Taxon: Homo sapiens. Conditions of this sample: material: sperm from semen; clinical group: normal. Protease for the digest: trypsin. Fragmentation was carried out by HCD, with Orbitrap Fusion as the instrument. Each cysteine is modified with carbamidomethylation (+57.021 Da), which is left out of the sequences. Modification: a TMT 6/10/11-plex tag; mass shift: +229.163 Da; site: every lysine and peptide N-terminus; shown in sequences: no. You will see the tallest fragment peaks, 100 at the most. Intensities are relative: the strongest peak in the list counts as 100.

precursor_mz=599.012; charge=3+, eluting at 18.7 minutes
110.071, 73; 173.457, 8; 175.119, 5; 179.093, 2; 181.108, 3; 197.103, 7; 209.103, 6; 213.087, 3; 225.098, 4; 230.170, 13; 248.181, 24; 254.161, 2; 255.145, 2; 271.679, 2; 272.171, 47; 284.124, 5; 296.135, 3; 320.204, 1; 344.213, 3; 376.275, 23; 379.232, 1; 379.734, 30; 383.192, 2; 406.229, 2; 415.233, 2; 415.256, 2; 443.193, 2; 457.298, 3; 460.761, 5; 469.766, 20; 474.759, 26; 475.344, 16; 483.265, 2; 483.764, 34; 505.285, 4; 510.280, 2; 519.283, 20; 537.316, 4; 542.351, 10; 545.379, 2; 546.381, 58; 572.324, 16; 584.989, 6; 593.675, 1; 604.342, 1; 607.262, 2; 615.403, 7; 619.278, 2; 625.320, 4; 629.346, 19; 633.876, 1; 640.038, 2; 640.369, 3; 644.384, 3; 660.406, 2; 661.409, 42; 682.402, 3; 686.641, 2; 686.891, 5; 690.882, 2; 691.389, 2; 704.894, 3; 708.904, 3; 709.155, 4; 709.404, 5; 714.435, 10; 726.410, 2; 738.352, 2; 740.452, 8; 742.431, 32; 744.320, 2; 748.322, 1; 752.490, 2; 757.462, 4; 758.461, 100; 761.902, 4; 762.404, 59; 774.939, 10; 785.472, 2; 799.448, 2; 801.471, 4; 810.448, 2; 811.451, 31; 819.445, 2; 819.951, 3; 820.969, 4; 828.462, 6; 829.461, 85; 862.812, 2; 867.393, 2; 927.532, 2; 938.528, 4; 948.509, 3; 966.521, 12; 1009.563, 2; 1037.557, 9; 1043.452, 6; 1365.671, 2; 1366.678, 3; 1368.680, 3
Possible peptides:
1. NLDGISHAPN[Deamidated]AVK (high)
Molecular formula: C73[13C]8H133N19[15N]2O24
Monoisotopic mass: 1794.0041 Da
Bonds covered: 12 of 12
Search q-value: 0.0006
From protein: Gamma-glutamyl hydrolase (GGH, Q92820)
Species: Homo sapiens
Measured neutral mass: 1794.014 Da
Assignments: {"y1": 376.275, "y2": 475.344, "y3": 546.381, "y4": 661.409, "y5": 758.461, "y5 2+": 379.734, "y6 2+": 415.256, "y12 2+": 726.410, "b1": 344.213, "b2": 457.298, "b3": 572.324, "b4": 629.346, "b5": 742.431, "b6": 829.461, "b7": 966.521, "b7 2+": 483.764, "b8": 1037.557, "b8 2+": 519.283, "b10 2+": 625.320, "y4-NH3": 644.384, "b6-H2O": 811.451, "b7-H2O": 948.509, "b7-H2O 2+": 474.759, "b8-H2O 2+": 510.280, "a5": 714.435, "a6": 801.471, "a7": 938.528, "a8": 1009.563, "int HA-CO": 181.108, "int SH-CO": 197.103, "int HA": 209.103, "int PN[Deamidated]": 213.087, "int SH": 225.098, "int APN[Deamidated]": 284.124, "int SHA": 296.135, "int PN[Deamidated]AV": 383.192, "H immonium": 110.071, "intact tag": 230.170}